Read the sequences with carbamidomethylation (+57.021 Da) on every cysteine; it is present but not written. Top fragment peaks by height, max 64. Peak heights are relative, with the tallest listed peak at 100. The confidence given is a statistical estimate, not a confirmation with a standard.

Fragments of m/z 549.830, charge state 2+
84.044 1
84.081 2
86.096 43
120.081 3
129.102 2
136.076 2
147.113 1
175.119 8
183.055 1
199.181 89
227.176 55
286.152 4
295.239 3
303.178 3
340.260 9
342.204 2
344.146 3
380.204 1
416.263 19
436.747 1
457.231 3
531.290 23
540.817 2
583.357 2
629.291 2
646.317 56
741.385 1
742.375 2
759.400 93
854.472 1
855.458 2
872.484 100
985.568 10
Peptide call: ILLTDPR(+0.98)AAK
P(correct): 40%
Neutral mass: 1097.645 Da
Assignments:
  872.484 y8
  759.400 y7
  199.181 a2
  227.176 b2
  86.096 immonium L/I
  985.568 y9
  340.260 b3
  129.102 y1-18
  742.375 y7-17
  855.458 y8-17
  84.081 immonium K-17
  854.472 y8-18
  436.747 y8(2+)
  741.385 y7-18
  147.113 y1
  380.204 y7(2+)

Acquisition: The sample comes from Lathyrus oleraceus. Sample details: material: chloroplast membrane fraction; extract: sucrose gradient membrane fraction, in-gel tryptic digest. Cleavage enzyme: trypsin. The instrument used was Orbitrap Eclipse.